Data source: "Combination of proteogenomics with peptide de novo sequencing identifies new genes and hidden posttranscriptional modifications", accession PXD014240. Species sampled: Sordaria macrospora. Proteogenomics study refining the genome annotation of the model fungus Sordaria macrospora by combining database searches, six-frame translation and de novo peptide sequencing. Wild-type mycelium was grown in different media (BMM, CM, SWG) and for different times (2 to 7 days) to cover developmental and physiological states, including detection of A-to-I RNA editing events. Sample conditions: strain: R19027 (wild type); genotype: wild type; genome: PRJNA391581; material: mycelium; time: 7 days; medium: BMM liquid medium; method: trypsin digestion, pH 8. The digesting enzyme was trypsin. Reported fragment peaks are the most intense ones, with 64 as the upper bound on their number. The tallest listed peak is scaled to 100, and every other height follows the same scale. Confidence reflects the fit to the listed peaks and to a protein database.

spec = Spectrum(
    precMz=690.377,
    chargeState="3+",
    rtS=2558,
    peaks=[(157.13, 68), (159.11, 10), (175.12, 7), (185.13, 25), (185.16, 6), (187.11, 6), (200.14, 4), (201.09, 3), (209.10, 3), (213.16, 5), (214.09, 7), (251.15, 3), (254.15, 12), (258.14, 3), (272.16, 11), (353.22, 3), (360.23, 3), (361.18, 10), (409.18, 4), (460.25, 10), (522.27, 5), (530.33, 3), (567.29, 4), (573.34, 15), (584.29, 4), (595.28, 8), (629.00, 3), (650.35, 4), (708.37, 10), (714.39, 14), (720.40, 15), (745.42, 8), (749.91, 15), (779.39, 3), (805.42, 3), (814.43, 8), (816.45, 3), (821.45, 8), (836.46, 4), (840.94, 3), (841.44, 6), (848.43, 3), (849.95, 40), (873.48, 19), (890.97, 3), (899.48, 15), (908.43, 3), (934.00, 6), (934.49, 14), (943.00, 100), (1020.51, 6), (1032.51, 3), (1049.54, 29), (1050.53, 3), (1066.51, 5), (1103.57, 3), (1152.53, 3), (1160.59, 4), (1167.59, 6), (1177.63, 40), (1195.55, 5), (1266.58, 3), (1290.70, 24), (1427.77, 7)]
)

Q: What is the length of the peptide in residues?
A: The peptide has 19 residues.

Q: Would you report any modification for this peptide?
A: No, nothing to report.

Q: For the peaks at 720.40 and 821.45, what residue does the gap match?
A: The peaks are 101.05 apart, matching threonine (T) with residue mass 101.05.

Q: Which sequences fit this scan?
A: AISVAEAHLKNNTFLVGER - 99%

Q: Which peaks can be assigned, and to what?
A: y1 (175.12); y3 (361.18); y4 (460.25); y5 (573.34); y6 (720.40); y7 (821.45); y9 (1049.54); y10 (1177.63); y11 (1290.70); y12 (1427.77); y12 2+ (714.39); y13 2+ (749.91); y14 2+ (814.43); y15 2+ (849.95); y16 2+ (899.48); y17 2+ (943.00); y17 3+ (629.00); b2 (185.13); b3 (272.16); y9-NH3 (1032.51); y10-NH3 (1160.59); y15-H2O 2+ (840.94); y15-NH3 2+ (841.44); y16-NH3 2+ (890.97); y17-H2O 2+ (934.00); y17-NH3 2+ (934.49); b3-H2O (254.15); b4-H2O (353.22); a2 (157.13); internal SV-CO (159.11); internal LV-CO (185.16); internal SV (187.11); internal AE (201.09); internal AH (209.10); internal LV (213.16); internal HL (251.15); internal SVA (258.14); internal FLV (360.23); internal AEAH (409.18)